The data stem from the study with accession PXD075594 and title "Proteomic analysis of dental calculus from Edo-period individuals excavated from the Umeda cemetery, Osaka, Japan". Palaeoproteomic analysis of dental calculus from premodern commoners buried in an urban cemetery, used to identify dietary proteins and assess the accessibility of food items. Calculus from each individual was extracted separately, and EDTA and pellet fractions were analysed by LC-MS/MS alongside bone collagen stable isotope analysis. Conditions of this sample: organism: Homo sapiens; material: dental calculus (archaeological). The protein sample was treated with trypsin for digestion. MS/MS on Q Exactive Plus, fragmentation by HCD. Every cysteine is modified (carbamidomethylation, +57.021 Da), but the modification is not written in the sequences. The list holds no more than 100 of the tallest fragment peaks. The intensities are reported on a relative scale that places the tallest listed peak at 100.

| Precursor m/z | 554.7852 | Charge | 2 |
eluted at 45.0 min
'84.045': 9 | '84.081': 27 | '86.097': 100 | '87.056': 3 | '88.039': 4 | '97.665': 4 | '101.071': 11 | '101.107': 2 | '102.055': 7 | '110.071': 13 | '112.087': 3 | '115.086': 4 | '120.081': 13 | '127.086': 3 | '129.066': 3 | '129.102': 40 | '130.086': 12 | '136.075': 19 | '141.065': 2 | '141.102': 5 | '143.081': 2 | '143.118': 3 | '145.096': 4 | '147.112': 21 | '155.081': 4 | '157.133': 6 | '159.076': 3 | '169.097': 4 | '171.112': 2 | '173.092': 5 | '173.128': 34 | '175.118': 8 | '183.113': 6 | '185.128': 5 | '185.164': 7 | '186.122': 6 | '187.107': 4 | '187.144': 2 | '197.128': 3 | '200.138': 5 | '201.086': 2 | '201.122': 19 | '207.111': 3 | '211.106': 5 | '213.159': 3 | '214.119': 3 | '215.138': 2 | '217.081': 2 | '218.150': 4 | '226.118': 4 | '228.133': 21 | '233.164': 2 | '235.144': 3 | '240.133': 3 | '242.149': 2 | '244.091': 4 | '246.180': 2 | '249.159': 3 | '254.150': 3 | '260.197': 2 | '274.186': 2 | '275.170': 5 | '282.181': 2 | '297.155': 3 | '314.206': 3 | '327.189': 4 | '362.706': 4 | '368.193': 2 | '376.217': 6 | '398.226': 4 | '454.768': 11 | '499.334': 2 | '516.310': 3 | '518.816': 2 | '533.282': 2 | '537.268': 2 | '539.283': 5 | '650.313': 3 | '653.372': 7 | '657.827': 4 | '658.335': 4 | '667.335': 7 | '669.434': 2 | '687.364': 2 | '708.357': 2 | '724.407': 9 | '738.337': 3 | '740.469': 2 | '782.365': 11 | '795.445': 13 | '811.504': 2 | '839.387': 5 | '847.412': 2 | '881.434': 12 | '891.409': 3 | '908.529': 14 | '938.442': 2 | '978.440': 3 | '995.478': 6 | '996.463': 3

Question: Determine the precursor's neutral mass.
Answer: The neutral mass is 1107.556 Da, from (m/z − 1.00728) × 2.

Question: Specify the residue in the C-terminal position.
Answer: Lysine [K].

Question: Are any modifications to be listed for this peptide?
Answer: No, nothing to report.

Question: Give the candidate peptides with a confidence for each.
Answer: INVDQYTGAK
Estimated probability: 99%

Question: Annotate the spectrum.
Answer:
m/z 147.11: y1
m/z 218.15: y2
m/z 275.17: y3
m/z 376.22: y4
m/z 539.28: y5
m/z 667.34: y6
m/z 782.37: y7
m/z 881.43: y8
m/z 995.48: y9
m/z 228.13: b2
m/z 891.41: b8
m/z 129.10: y1-H2O
m/z 130.09: y1-NH3
m/z 201.12: y2-NH3
m/z 650.31: y6-NH3
m/z 978.44: y9-NH3
m/z 211.11: b2-NH3
m/z 200.14: a2
m/z 84.05: Q-NH3 immonium
m/z 84.08: K-NH3 immonium
m/z 86.10: L/I immonium
m/z 87.06: N immonium
m/z 88.04: D immonium
m/z 101.07: Q immonium
m/z 101.11: K immonium
m/z 136.08: Y immonium

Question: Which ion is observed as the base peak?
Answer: The identity of the m/z 86.097 peak is L/I immonium: the immonium ion of leucine or isoleucine.

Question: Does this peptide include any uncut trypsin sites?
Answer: Missed sites: 0.

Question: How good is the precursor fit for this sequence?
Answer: Referenced to the computed m/z of 554.7853, the error is -0.2 ppm.

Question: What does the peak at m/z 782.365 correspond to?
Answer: You are looking at y7 at m/z 782.365, which corresponds to the last 7 residues (DQYTGAK), charge 1+.